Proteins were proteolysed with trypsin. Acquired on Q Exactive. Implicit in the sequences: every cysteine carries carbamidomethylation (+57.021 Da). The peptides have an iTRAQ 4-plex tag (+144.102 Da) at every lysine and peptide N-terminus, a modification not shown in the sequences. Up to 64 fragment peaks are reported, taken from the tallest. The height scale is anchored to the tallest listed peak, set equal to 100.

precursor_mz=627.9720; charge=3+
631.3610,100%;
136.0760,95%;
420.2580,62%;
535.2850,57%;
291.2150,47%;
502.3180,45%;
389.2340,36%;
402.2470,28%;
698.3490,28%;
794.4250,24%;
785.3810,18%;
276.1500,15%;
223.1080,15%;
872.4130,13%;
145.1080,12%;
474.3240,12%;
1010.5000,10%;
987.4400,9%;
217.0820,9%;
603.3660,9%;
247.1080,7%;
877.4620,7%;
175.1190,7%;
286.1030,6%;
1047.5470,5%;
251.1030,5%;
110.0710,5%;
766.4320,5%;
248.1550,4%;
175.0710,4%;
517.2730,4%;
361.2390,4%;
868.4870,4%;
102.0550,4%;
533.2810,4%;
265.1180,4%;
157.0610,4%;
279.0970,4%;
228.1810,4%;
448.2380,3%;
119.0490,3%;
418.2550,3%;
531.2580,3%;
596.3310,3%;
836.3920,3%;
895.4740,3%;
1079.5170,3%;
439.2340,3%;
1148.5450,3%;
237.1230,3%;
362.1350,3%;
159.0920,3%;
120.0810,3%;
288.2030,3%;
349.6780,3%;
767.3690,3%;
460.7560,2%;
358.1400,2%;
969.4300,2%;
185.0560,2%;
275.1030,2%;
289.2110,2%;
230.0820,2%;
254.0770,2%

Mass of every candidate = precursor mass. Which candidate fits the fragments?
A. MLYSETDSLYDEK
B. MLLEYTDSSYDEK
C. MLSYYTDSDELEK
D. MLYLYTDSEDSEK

MLLEYTDSSYDEK, labeled B. Ion matches (b and y): 7 for A, 15 for B, 4 for C and 4 for D.

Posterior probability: 99%
Fragment matches:
102.0550,immonium E
136.0760,immonium Y
145.1080,whole tag
157.0610,int SS-18
175.0710,int SS
217.0820,int TD
223.1080,int SY-28
237.1230,int YT-28
247.1080,int YT-18
248.1550,a1
251.1030,int SY
265.1180,int YT
276.1500,b1
279.0970,int YD
291.2150,y1
349.6780,y4^2
361.2390,a2
389.2340,b2
402.2470,y2-18
420.2580,y2
474.3240,a3
502.3180,b3
517.2730,y3-18
535.2850,y3
603.3660,a4
631.3610,b4
698.3490,y4
766.4320,a5
767.3690,y5-18
785.3810,y5
794.4250,b5
872.4130,y6
877.4620,b6-18
895.4740,b6
969.4300,y7-18
987.4400,y7
1010.5000,b7
1079.5170,b8-18